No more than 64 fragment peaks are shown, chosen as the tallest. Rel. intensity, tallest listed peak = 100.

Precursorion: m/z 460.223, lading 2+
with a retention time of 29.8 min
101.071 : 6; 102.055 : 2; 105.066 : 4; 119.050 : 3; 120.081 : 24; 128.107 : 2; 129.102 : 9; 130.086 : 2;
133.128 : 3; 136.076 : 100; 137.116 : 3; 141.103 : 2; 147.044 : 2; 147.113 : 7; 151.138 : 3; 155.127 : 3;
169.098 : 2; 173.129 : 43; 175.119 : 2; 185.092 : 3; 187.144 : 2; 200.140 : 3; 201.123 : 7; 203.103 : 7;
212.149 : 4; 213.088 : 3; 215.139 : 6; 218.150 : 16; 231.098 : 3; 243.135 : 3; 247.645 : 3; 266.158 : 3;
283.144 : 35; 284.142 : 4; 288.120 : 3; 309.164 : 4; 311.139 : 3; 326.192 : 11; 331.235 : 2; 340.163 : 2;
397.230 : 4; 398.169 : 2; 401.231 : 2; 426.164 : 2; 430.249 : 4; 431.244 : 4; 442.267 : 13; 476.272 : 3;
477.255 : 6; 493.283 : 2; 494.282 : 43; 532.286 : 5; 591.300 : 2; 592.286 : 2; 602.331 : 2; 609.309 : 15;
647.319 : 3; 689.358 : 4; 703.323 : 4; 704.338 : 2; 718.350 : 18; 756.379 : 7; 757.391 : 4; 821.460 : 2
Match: YFDPANGK[Label:13C(6)15N(2)]
Match probability: 99%
Other candidates: none in contention
PTMs: a heavy SILAC label on K8; Formula: C36[13C]6H58N8[15N]2O13; Calculated monoisotopic mass: 918.4327 Da; Intensity explained: 57%; Backbone bonds with an ion: 7 of 7; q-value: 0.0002; Source protein: Elongation factor 2 (EEF2, P13639); Location: 265-272
Fragment ions: 155.127 y1, 212.149 y2, 326.192 y3, 397.230 y4, 494.282 y5, 247.645 y5(2+), 609.309 y6, 756.379 y7, 311.139 b2, 426.164 b3, 137.116 y1-18, 309.164 y3-17, 477.255 y5-17, 591.300 y6-18, 592.286 y6-17, 283.144 a2, 398.169 a3, 141.103 internal PA-28, 169.098 internal PA, 185.092 internal DP-28, 213.088 internal DP, 340.163 internal PANG, 120.081 immonium F, 136.076 immonium Y

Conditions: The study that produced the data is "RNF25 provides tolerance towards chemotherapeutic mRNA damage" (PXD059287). Sample from Homo sapiens. Recorded for this sample: strain: HAP1; material: cells; dose: 5 µM; time: 4 hours; extract: diGly (ubiquitin remnant) peptide enrichment. The peptides come from proteins digested with trypsin. Which instrument and fragmentation? Q Exactive Plus and HCD.